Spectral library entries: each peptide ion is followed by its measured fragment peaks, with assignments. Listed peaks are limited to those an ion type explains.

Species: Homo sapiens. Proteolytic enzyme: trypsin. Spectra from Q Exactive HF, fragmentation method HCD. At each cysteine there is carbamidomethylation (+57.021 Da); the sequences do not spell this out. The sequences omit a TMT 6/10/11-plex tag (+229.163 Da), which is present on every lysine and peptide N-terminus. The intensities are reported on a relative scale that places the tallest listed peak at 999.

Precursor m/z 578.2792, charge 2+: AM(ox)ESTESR
112.087 82 immonium R-NH3
158.092 223 y1-NH3
175.119 338 y1
230.170 333 cleaved tag
245.124 178 y2-NH3
262.151 851 y2
273.212 197 a1
301.207 185 b1
384.244 71 b2-CH4SO
391.193 61 y3
492.241 83 y4
513.287 184 b3-CH4SO
546.280 999 precursor-CH4SO^2+
600.319 140 b4-CH4SO
701.366 150 b5-CH4SO
708.316 108 y6
791.352 138 y7-CH4SO
830.408 237 b6-CH4SO
How sure: 0.99

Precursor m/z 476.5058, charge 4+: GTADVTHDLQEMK
110.072 649 immonium H
201.123 50 VT internal
230.170 266 cleaved tag
239.114 109 TH internal
253.093 273 HD internal
287.191 47 b1
354.141 138 THD internal
360.244 56 a2
376.275 999 y1
388.239 130 b2
447.237 73 b7-H2O^2+
453.210 47 DVTH internal
456.243 72 b7^2+
459.276 113 b3
504.751 62 b8-H2O^2+
507.316 307 y2
513.756 822 b8^2+
570.298 61 b9^2+
574.303 685 b4
618.348 53 y3-H2O
636.359 100 y3
673.371 258 b5
746.424 47 a6
756.409 170 b6-H2O
774.419 387 b6
How sure: 0.99

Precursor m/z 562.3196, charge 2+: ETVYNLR
112.087 70 immonium R-NH3
136.076 480 immonium Y
158.092 165 y1-NH3
175.119 470 y1
230.170 999 cleaved tag
271.176 92 y2-NH3
278.113 112 YN internal
288.203 70 y2
331.217 105 a1
359.212 155 b1
385.219 79 y3-NH3
460.260 332 b2
531.334 120 a3
541.319 61 b3-H2O
559.329 466 b3
565.309 55 y4
694.398 62 a4
722.392 268 b4
765.425 175 y6
808.440 69 a5
836.435 194 b5
How sure: 0.99

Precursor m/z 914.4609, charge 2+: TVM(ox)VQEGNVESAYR
136.076 270 immonium Y
158.092 158 y1-NH3
175.119 462 y1
230.170 999 cleaved tag
303.223 330 a1
321.156 128 y2-NH3
331.217 651 b1
402.291 527 a2
430.286 442 b2
496.251 407 y4
513.323 426 b3-CH4SO
612.391 226 b4-CH4SO
740.450 192 b5-CH4SO
869.493 114 b6-CH4SO
882.460 291 precursor-CH4SO^2+
882.961 578 precursor-CH4SO^2+ isotope
895.426 328 y8
1024.468 143 y9
1040.556 171 b8-CH4SO
1152.529 120 y10
1334.635 178 y12-CH4SO
1335.636 284 y12-CH4SO isotope
1433.703 142 y13-CH4SO
1434.703 166 y13-CH4SO isotope
How sure: 0.99